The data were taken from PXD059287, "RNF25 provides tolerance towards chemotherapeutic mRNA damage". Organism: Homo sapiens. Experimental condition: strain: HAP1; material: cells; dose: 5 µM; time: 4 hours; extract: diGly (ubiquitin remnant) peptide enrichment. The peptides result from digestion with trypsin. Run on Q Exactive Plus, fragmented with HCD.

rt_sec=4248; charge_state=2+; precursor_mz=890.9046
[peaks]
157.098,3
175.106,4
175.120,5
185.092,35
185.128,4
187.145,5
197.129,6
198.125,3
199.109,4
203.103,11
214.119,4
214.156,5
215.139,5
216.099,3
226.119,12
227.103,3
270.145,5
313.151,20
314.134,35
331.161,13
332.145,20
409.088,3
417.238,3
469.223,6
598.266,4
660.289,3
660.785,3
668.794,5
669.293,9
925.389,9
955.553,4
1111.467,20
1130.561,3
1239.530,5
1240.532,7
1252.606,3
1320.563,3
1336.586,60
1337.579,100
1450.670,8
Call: TTQIPQ[+0.9840]WC[+125.0477]VEYMR (medium); or TTQ[+0.9840]IPQWC[+125.0477]VEYMR (very low)
Localization is not certain.
Measured neutral mass: 1779.795 Da
Identified fragments (best match): 175.12 is y1, 469.22 is y3, 598.27 is y4, 925.39 is y6, 1111.47 is y7, 1240.53 is y8, 1337.58 is y9, 669.29 is y9++, 1450.67 is y10, 203.10 is b2, 331.16 is b3, 1320.56 is y9-NH3, 660.29 is y9-H2O++, 660.79 is y9-NH3++, 185.09 is b2-H2O, 313.15 is b3-H2O, 314.13 is b3-NH3, 175.11 is a2, 199.11 is int PQ[+0.9840]-CO, 227.10 is int PQ[+0.9840]